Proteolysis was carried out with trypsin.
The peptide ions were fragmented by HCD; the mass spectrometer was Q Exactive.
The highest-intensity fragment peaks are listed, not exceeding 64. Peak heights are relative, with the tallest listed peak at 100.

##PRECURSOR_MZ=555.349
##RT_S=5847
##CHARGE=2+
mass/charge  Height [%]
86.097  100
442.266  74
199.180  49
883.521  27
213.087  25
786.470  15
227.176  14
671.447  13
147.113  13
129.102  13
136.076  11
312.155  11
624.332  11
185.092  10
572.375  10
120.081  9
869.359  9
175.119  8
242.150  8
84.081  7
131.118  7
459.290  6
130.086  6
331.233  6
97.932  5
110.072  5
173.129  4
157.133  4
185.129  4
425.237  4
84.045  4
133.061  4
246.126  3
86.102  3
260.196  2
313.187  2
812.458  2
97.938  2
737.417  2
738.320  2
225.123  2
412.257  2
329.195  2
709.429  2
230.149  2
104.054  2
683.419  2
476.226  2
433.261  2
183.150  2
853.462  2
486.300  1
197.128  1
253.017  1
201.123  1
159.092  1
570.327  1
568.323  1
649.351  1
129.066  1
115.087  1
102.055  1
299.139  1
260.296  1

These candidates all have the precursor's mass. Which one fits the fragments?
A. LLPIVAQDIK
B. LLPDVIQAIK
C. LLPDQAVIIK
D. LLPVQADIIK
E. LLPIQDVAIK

B, i.e. LLPDVIQAIK. A count of matched b and y ions gives 6 for A, 10 for B, 8 for C, 7 for D and 7 for E.

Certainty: high, 99%
Interpreted peaks: 147.113 y1 +K, 260.196 y2 +I, 331.233 y3 +A, 459.290 y4 +Q, 572.375 y5 +I, 671.447 y6 +V, 786.470 y7 +D, 883.521 y8 +P, 442.266 y8 2+, 227.176 b2 +LL, 129.102 y1-H2O, 130.086 y1-NH3, 433.261 y8-H2O 2+, 199.180 a2, 157.133 int AI-CO, 185.092 int PD-CO, 185.129 int AI, 213.087 int PD, 242.150 int IQ, 312.155 int PDV, 313.187 int IQA, 412.257 int VIQA, 425.237 int LPDV, 624.332 int PDVIQA, 84.045 imm(Q-NH3), 84.081 imm(K-NH3), 86.097 imm(L/I)